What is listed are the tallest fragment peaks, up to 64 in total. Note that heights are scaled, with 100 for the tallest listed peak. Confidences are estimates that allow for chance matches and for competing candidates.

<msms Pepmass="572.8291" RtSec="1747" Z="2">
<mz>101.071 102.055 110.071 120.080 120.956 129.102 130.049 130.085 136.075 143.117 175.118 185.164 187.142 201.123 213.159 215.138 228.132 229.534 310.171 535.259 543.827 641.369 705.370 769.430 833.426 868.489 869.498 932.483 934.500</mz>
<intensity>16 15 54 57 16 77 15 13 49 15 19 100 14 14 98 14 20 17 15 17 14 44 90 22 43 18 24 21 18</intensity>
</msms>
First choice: IVVQGIVNM(ox)R (secure)
PTMs: oxidation on M9 | Chemical formula: C49H89N15O14S | Calculated monoisotopic mass: 1143.6434 Da | Share of listed intensity explained: 53% | Bonds covered: 5 of 9 | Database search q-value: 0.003 | Protein match: Uncharacterized protein (VC_0913, Q9KTI9) | Protein positions: 323-332 | Protein's organism: Vibrio cholerae | Residues whose order the peaks leave open: I1-V2, G5-I6, V7-M9
Peak assignments:
imm. Q 101.071
y1 175.118
a2 185.164
b2 213.159
int(VQ) 228.132
y4 535.259
y6-CH4SO 641.369
y6 705.370
y7-CH4SO 769.430
y7 833.426
y8-CH4SO 868.489
y8 932.483

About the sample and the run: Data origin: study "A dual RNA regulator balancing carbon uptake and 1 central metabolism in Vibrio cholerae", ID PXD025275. Material from Vibrio cholerae O1 biovar El Tor str. N16961 was analysed. Co-immunoprecipitation proteomics to identify proteins binding the small protein VcdP in Vibrio cholerae. Wild-type cells carrying an empty vector control or a SPA-tagged VcdP over-expression plasmid were pulled down with anti-FLAG antibody, in three replicates each. Recorded for this sample: material: cell lysate immunoprecipitate; genotype: wild type with empty vector control; treatment: anti-FLAG pull-down; medium: LB; time: mid-log phase. Proteolytic enzyme: trypsin. The peptide ions were fragmented by HCD; the mass spectrometer was Q Exactive Plus.